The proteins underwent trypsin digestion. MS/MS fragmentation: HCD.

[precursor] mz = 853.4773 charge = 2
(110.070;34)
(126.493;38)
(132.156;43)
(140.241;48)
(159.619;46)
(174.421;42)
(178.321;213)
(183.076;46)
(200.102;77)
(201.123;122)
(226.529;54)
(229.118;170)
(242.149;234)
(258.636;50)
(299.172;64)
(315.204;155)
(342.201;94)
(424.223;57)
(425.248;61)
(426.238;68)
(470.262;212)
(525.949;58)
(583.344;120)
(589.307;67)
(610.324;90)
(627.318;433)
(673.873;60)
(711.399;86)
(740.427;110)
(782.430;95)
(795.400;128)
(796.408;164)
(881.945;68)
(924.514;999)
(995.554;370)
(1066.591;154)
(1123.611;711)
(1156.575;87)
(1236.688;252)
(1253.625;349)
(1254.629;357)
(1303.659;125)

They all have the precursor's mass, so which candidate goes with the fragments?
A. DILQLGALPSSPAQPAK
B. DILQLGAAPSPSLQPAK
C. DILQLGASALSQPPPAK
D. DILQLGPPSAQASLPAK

B fits best. Count of matched b and y ions: 10 for A, 13 for B, 10 for C and 8 for D.

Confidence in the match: 0.99
Fragment annotation: y3+ (315.20), y7+ (740.43), y9+ (924.51), y10+ (995.55), y11+ (1066.59), y12+ (1123.61), y13+ (1236.69), b2+ (229.12), b3+ (342.20), b4+ (470.26), b5+ (583.34), b7+ (711.40), b8+ (782.43), y4-H2O+ (425.25), y4-NH3+ (426.24), y14-H2O++ (673.87), a2+ (201.12), internal GAA (200.10), internal LQ (242.15), internal QLG (299.17)